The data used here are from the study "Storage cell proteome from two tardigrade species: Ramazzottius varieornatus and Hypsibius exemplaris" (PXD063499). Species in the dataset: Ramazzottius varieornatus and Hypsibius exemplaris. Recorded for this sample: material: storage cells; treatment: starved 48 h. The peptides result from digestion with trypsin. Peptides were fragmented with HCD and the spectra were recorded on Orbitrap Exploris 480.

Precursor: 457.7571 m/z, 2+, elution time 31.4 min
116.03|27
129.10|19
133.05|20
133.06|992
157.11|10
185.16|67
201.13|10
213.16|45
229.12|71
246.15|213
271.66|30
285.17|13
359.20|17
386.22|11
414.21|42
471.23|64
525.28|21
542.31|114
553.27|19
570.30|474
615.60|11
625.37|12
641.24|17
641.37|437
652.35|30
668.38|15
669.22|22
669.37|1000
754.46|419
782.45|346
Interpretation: RQEGVVIN
Confidence in the match: high
PTMs: none; Molecular formula: C38H67N13O13; Monoisotopic mass: 913.4981 Da; Matched intensity: 95%; Bond coverage: 6 of 7; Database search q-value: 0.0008; Taxon: Ramazzottius varieornatus; Precursor neutral mass: 913.500 Da; Cleavage: one end was not made by the enzyme; Order taken from the database: R1-Q2
Assignments: 669.37 [b(6)]; 133.06 [y(1)]; 570.30 [b(5)]; 641.37 [a(6)]; 754.46 [a(7)]; 782.45 [b(7)]; 246.15 [y(2)]; 542.31 [a(5)]; 229.12 [y(2)-17]; 185.16 [int VI-28]; 471.23 [b(4)]; 213.16 [int VI]; 414.21 [b(3)]; 652.35 [b(6)-17]; 116.03 [y(1)-17]; 553.27 [b(5)-17]; 285.17 [b(2)]